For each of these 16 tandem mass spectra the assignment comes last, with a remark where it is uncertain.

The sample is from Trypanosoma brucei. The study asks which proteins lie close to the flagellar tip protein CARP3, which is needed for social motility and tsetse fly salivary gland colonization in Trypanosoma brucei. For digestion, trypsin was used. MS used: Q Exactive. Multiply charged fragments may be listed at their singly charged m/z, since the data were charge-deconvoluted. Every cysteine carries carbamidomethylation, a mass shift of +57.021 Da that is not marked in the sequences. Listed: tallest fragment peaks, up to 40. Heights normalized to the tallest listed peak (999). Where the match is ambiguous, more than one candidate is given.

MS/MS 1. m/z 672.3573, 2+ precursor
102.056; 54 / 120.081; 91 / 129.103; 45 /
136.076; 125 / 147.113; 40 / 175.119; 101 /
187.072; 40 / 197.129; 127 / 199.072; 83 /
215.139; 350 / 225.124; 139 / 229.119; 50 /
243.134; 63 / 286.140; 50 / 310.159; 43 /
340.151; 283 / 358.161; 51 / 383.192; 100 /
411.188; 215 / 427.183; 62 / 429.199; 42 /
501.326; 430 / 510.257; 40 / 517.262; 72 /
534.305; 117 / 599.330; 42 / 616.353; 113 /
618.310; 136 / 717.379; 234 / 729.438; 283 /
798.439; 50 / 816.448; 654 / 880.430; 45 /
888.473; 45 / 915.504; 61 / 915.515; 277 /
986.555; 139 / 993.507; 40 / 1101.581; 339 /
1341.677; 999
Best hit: ELDIGEAIQEVK
Reliability: fairly confident
Formula: C58H98N14O22
Matched intensity: 37%
Cleavages seen: 4 of 11
Residues whose order the peaks leave open: E1-L2, I4-G5, E6-V11
Labelled peaks: [(102.06, "a1"), (129.10, "y1-18"), (147.11, "y1"), (215.14, "a2"), (225.12, "b2-18"), (243.13, "b2"), (286.14, "int. DIG"), (340.15, "b3-18"), (358.16, "b3"), (510.26, "b5-18"), (798.44, "y7-18"), (816.45, "y7"), (986.56, "y9"), (1101.58, "y10")]

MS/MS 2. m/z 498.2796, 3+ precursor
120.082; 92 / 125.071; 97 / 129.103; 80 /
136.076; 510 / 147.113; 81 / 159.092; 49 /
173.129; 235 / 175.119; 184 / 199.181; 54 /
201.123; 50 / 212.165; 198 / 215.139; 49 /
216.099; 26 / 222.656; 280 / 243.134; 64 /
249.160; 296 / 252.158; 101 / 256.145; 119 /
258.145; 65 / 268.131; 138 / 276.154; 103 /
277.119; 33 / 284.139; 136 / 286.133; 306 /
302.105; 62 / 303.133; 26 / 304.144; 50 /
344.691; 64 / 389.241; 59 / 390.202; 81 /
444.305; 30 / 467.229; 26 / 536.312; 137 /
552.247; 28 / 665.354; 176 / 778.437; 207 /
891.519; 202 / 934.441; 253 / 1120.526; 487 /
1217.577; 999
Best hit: SLTNSVLIEFLEK
Reliability: confident
Formula: C68H113N15O22
Matched intensity: 26%
Cleavages seen: 8 of 12
Residues whose order the peaks leave open: S1-L2, T3-V6
Labelled peaks: [(120.08, "imm. F"), (129.10, "y1-18"), (147.11, "y1"), (173.13, "a2"), (201.12, "b2"), (258.15, "y2-18"), (276.15, "y2"), (303.13, "int. TNS"), (389.24, "y3"), (390.20, "int. IEF"), (536.31, "y4"), (665.35, "y5"), (778.44, "y6"), (891.52, "y7")]

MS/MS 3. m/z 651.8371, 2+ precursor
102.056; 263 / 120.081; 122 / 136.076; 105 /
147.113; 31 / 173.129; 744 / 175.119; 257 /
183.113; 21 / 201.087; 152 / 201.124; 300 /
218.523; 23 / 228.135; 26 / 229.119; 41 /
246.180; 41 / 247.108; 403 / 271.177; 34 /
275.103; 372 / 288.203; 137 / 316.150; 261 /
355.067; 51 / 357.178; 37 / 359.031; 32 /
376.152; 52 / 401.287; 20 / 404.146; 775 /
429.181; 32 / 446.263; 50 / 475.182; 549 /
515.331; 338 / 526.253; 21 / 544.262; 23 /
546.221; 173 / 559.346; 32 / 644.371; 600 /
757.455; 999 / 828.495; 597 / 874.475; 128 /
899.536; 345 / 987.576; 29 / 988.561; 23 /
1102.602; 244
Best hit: (pyro)-QYEAALENIIR
Reliability: confident
Formula: C58H91N15O19
Matched intensity: 73%
Cleavages seen: 9 of 10
Residues whose order the peaks leave open: Q1-Y2
Labelled peaks: [(102.06, "imm. E"), (136.08, "imm. Y"), (175.12, "y1"), (201.09, "int. EA"), (228.14, "int. NI"), (247.11, "a2"), (271.18, "y2-17"), (275.10, "b2"), (288.20, "y2"), (357.18, "int. LEN"), (376.15, "a3"), (401.29, "y3"), (404.15, "b3"), (475.18, "b4"), (515.33, "y4"), (546.22, "b5"), (644.37, "y5"), (757.46, "y6"), (828.50, "y7"), (899.54, "y8")]

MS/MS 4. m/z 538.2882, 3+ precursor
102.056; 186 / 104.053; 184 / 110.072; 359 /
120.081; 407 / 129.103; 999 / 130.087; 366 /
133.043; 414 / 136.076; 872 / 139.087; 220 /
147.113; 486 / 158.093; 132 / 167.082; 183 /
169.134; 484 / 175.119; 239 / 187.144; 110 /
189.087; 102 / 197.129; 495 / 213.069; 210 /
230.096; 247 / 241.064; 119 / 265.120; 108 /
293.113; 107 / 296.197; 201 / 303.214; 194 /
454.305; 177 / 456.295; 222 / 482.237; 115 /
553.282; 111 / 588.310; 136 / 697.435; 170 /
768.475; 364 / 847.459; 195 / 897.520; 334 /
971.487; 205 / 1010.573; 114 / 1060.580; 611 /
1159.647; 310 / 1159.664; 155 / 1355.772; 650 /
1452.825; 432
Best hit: CPPVVYEASRPPLK
Reliability: confident
Formula: C73H117N19O20S
Matched intensity: 69%
Cleavages seen: 9 of 13
Residues whose order the peaks leave open: P3-V4, S9-R10, P11-L13
Labelled peaks: [(102.06, "imm. E"), (129.10, "y1-18"), (130.09, "y1-17"), (133.04, "a1"), (136.08, "imm. Y"), (147.11, "y1"), (169.13, "int. PV-28"), (197.13, "int. PV"), (230.10, "a2"), (265.12, "int. YE-28"), (293.11, "int. YE"), (296.20, "int. PVV"), (454.31, "y4"), (553.28, "b5"), (697.44, "y6"), (768.48, "y7"), (897.52, "y8"), (1060.58, "y9"), (1159.65, "y10"), (1355.77, "y12"), (1452.83, "y13")]

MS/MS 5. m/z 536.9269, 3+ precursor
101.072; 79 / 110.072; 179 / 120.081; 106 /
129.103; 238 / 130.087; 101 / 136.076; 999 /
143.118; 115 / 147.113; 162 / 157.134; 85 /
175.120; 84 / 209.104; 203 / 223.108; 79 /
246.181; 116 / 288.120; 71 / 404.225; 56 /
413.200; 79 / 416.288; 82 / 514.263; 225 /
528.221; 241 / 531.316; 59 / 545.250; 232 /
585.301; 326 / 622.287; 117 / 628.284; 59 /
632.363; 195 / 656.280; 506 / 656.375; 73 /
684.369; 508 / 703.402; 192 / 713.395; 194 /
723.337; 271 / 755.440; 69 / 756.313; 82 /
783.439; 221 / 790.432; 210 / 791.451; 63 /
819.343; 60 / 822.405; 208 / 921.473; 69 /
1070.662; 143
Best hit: HAFGDQYSATDAVVK
Reliability: confident
Formula: C71H105N19O24
Matched intensity: 54%
Cleavages seen: 10 of 14
Residues whose order the peaks leave open: H1-A2, F3-D5, A12-V13
Labelled peaks: [(101.07, "imm. Q"), (110.07, "imm. H"), (120.08, "imm. F"), (129.10, "y1-18"), (130.09, "y1-17"), (136.08, "imm. Y"), (147.11, "y1"), (209.10, "b2"), (246.18, "y2"), (288.12, "int. ATD"), (416.29, "y4"), (528.22, "b5"), (531.32, "y5"), (628.28, "a6"), (632.36, "y6"), (656.28, "b6"), (703.40, "y7"), (790.43, "y8"), (819.34, "b7")]

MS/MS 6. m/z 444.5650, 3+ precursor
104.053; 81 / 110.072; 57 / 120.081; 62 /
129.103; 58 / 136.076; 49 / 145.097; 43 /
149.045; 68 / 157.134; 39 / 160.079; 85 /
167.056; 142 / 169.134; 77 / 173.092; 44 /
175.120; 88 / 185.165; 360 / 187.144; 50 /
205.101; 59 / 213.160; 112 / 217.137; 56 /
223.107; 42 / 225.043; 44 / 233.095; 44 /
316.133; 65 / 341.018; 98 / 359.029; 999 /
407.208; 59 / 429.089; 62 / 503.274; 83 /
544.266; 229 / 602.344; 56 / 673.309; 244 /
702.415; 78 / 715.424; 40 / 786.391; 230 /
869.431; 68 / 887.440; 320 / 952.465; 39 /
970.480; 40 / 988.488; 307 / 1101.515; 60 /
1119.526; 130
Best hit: VLMTTLEHTMR
Reliability: confident
Formula: C56H98N16O17S2
Matched intensity: 51%
Cleavages seen: 8 of 10
Residues whose order the peaks leave open: V1-L2, T9-M10
Labelled peaks: [(104.05, "imm. M"), (110.07, "imm. H"), (175.12, "y1"), (185.17, "a2"), (205.10, "int. MT-28"), (213.16, "b2"), (233.10, "int. MT"), (407.21, "y3"), (544.27, "y4"), (673.31, "y5"), (786.39, "y6"), (869.43, "y7-18"), (887.44, "y7"), (970.48, "y8-18"), (988.49, "y8"), (1101.52, "y9-18"), (1119.53, "y9")]

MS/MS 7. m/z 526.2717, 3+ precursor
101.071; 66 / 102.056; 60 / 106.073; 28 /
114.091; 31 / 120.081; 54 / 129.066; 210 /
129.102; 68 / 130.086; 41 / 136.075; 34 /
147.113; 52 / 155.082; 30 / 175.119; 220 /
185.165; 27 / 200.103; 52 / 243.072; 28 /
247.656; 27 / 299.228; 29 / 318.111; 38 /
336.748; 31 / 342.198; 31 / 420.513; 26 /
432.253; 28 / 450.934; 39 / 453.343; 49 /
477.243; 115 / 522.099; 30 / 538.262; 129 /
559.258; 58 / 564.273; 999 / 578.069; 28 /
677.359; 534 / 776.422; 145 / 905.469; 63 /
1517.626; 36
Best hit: GAAMDLLEVISSNTR
Reliability: confident
Formula: C65H113N19O24S
Matched intensity: 74%
Cleavages seen: 9 of 14
Residues whose order the peaks leave open: G1-A2, M4-L6, S12-T14
Labelled peaks: [(101.07, "a2"), (102.06, "imm. E"), (129.07, "b2"), (175.12, "y1"), (200.10, "b3"), (318.11, "int. AMD"), (477.24, "y4"), (559.26, "b6"), (564.27, "y5"), (677.36, "y6"), (776.42, "y7"), (905.47, "y8")]

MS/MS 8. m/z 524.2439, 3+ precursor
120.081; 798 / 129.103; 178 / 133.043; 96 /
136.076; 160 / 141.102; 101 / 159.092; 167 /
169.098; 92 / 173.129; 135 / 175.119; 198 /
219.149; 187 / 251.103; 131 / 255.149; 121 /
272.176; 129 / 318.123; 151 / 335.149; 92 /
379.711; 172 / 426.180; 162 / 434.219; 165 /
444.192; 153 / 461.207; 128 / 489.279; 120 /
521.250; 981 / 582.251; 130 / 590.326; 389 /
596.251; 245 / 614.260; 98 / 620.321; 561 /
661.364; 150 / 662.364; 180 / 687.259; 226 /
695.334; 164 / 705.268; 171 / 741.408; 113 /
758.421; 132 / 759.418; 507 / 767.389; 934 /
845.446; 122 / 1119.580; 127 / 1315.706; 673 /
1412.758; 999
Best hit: CPSVCTVFVSVCR
Reliability: confident
Formula: C65H107N19O20S3
Matched intensity: 44%
Cleavages seen: 8 of 12
Residues whose order the peaks leave open: C1-V4, C5-T6
Labelled peaks: [(120.08, "imm. F"), (133.04, "a1"), (175.12, "y1"), (318.12, "y2-17"), (335.15, "y2"), (426.18, "b4-18"), (434.22, "y3"), (444.19, "b4"), (521.25, "y4"), (620.32, "y5"), (687.26, "b6-18"), (705.27, "b6"), (767.39, "y6")]

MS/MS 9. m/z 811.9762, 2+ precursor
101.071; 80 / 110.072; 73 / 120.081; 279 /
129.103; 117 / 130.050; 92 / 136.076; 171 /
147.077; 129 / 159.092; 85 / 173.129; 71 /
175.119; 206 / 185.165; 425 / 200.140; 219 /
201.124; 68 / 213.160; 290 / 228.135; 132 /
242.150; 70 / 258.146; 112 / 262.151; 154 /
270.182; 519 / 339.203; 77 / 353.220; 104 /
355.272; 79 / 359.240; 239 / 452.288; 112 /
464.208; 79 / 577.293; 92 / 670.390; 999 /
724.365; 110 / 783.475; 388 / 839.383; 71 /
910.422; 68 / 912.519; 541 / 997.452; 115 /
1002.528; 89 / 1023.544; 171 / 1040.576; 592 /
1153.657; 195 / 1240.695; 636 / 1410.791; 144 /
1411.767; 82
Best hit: VIGLSLQELPVDALR
Reliability: confident
Formula: C73H127N19O22
Matched intensity: 71%
Cleavages seen: 10 of 14
Residues whose order the peaks leave open: V1-I2, P10-D12, A13-L14
Labelled peaks: [(101.07, "imm. Q"), (173.13, "int. LS-28"), (175.12, "y1"), (185.17, "a2"), (201.12, "int. LS"), (213.16, "b2"), (242.15, "int. LQ"), (258.15, "int. GLS"), (270.18, "b3"), (359.24, "y3"), (452.29, "b5-18"), (670.39, "y6"), (783.48, "y7"), (912.52, "y8"), (1023.54, "y9-17"), (1040.58, "y9"), (1153.66, "y10"), (1240.70, "y11"), (1410.79, "y13")]

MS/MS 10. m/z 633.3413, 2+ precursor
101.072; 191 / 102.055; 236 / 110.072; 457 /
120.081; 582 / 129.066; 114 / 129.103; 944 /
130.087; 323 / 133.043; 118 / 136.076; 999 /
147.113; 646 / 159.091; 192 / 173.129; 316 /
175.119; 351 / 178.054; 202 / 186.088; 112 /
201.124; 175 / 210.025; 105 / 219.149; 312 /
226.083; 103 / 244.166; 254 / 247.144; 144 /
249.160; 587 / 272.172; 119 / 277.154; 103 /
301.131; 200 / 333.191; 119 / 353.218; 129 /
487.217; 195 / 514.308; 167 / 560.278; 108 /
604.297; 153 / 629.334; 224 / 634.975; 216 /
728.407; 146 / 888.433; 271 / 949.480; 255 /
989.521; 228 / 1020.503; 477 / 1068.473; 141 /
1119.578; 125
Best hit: YIEATLAQGATK
Reliability: tentative
Labelled peaks: [(101.07, "imm. Q"), (102.06, "imm. E"), (129.10, "y1-18"), (130.09, "y1-17"), (136.08, "imm. Y"), (147.11, "y1"), (249.16, "a2"), (277.15, "b2"), (560.28, "b5-18"), (989.52, "y10"), (1119.58, "b11")]

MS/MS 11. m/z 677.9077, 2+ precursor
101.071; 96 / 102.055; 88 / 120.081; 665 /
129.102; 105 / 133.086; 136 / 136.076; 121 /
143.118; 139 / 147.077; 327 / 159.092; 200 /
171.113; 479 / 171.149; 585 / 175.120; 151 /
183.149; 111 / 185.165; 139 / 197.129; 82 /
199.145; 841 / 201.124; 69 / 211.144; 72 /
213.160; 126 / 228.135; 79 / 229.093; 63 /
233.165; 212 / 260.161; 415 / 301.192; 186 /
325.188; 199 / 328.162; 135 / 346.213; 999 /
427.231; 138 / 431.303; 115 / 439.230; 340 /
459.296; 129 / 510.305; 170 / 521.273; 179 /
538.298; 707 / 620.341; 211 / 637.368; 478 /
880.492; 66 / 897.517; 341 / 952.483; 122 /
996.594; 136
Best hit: VVFIPINNVVLGA
Reliability: confident
Formula: C65H107N15O16
Matched intensity: 79%
Cleavages seen: 7 of 12
Residues whose order the peaks leave open: P5-N8, G12-A13
Labelled peaks: [(120.08, "imm. F"), (143.12, "int. LG-28"), (147.08, "y2"), (171.11, "int. LG"), (171.15, "a2"), (183.15, "int. IP-28"), (185.17, "int. VL-28"), (199.15, "b2"), (211.14, "int. IP"), (213.16, "int. VL"), (228.14, "int. IN"), (229.09, "int. NN"), (260.16, "y3"), (325.19, "int. PIN"), (328.16, "int. NNV"), (346.21, "b3"), (427.23, "int. NNVV"), (431.30, "a4"), (439.23, "int. PINN"), (459.30, "b4"), (538.30, "int. PINNV"), (637.37, "int. PINNVV"), (880.49, "b8-17"), (897.52, "b8"), (996.59, "b9")]

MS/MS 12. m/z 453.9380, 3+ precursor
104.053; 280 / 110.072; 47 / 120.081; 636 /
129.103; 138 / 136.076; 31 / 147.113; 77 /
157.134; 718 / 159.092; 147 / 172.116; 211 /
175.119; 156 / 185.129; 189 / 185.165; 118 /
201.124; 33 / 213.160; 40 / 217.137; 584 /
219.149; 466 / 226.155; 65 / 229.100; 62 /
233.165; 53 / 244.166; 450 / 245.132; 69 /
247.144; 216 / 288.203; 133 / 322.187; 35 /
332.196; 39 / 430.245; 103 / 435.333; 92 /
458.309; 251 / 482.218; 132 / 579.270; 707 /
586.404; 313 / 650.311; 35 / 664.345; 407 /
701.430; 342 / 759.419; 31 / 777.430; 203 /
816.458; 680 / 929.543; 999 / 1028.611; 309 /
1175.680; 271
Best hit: ALFVIDDKGILR
Reliability: confident
Formula: C63H106N16O17
Matched intensity: 60%
Cleavages seen: 9 of 11
Residues whose order the peaks leave open: A1-L2, G9-I10
Labelled peaks: [(120.08, "imm. F"), (157.13, "a2"), (175.12, "y1"), (185.13, "b2"), (185.17, "int. VI-28"), (213.16, "int. VI"), (219.15, "int. FV-28"), (247.14, "int. FV"), (288.20, "y2"), (332.20, "b3"), (458.31, "y4"), (586.40, "y5"), (701.43, "y6"), (816.46, "y7"), (929.54, "y8"), (1028.61, "y9"), (1175.68, "y10")]

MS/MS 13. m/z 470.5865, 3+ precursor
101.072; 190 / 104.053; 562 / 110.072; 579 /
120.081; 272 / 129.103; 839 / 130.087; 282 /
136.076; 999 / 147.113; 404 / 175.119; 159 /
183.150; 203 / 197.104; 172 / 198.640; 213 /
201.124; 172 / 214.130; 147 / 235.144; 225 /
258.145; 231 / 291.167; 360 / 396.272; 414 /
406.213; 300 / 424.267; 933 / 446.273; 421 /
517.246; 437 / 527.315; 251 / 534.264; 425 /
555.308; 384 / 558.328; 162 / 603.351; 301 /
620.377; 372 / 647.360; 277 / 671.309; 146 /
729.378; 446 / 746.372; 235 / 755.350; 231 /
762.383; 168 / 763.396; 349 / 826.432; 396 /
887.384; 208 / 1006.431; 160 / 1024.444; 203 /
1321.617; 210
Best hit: KKEVYDLQMQK
Reliability: confident
Formula: C62H104N16O19S
Matched intensity: 39%
Cleavages seen: 5 of 10
Residues whose order the peaks leave open: E3-Y5, L7-Q8, M9-Q10
Labelled peaks: [(101.07, "imm. Q"), (104.05, "imm. M"), (129.10, "b2^2"), (130.09, "y1-17"), (136.08, "imm. Y"), (147.11, "y1"), (258.15, "y2-17"), (406.21, "y3"), (517.25, "y4-17"), (647.36, "y5"), (746.37, "b6-17"), (762.38, "y6"), (763.40, "b6")]

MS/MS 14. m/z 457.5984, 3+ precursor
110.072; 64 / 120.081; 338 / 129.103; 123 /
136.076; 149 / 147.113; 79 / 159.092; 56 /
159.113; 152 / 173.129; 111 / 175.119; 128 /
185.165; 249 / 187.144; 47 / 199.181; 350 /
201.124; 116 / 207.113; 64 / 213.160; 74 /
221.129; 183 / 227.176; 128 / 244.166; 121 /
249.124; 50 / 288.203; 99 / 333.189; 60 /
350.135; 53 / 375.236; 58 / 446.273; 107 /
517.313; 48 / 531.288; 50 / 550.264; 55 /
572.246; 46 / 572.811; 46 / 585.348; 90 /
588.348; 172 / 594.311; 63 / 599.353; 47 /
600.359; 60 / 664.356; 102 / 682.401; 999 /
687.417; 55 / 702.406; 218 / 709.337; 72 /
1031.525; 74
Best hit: LLLSFDPGQRPK
Reliability: confident
Formula: C63H103N17O17
Matched intensity: 52%
Cleavages seen: 6 of 11
Residues whose order the peaks leave open: S4-D6, G8-R10
Labelled peaks: [(120.08, "imm. F"), (129.10, "y1-18"), (147.11, "y1"), (173.13, "int. LS-28"), (199.18, "a2"), (201.12, "int. LS"), (227.18, "b2"), (244.17, "y2"), (333.19, "y6-17^2"), (350.14, "int. SFD"), (572.81, "y10^2"), (585.35, "y5"), (682.40, "y6"), (1031.53, "y9")]

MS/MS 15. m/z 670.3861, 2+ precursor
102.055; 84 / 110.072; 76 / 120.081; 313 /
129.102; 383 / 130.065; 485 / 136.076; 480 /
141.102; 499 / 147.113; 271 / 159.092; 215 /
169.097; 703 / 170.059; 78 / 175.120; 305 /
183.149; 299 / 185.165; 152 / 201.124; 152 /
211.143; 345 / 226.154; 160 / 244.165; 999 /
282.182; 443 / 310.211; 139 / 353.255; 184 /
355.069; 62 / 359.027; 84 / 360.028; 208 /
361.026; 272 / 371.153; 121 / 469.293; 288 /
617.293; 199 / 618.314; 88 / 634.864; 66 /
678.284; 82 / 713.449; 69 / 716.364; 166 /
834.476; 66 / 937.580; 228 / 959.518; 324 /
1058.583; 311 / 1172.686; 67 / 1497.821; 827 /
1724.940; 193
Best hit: APLVDMSLVAVPK
Reliability: confident
Formula: C61H106N14O17S
Matched intensity: 42%
Cleavages seen: 7 of 12
Residues whose order the peaks leave open: D5-M6, S7-V11
Labelled peaks: [(129.10, "y1-18"), (141.10, "a2"), (147.11, "y1"), (169.10, "b2"), (226.15, "y2-18"), (244.17, "y2"), (282.18, "b3"), (310.21, "int. PLV"), (634.86, "y12^2"), (713.45, "y7"), (959.52, "y9"), (1058.58, "y10")]

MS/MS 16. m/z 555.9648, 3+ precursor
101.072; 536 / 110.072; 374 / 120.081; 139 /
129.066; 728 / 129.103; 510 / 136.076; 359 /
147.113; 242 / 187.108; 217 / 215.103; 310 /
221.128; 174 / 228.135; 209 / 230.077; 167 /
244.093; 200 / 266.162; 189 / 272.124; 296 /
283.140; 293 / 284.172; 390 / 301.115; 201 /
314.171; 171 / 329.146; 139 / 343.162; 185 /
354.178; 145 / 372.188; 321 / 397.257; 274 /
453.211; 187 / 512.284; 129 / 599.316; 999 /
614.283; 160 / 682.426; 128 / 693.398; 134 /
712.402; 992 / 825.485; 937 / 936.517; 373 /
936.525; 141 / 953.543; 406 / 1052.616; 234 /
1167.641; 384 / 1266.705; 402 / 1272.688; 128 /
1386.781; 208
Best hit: AGDGVVDVQLISDLHK
Reliability: confident
Formula: C72H120N20O25
Matched intensity: 83%
Cleavages seen: 14 of 15
Residues whose order the peaks leave open: A1-G2
Labelled peaks: [(101.07, "a2"), (110.07, "imm. H"), (129.07, "b2"), (129.10, "y1-18"), (147.11, "y1"), (187.11, "int. VD-28"), (215.10, "int. VD"), (228.14, "int. VQ"), (230.08, "int. GDG"), (244.09, "b3"), (266.16, "y2-18"), (272.12, "int. DGV"), (284.17, "y2"), (301.12, "b4"), (314.17, "int. VVD"), (329.15, "int. GDGV"), (343.16, "int. DVQ"), (397.26, "y3"), (453.21, "int. SDLH"), (512.28, "y4"), (599.32, "y5"), (614.28, "b7"), (712.40, "y6"), (825.49, "y7"), (936.52, "y8-17"), (953.54, "y8"), (1052.62, "y9"), (1167.64, "y10"), (1266.71, "y11")]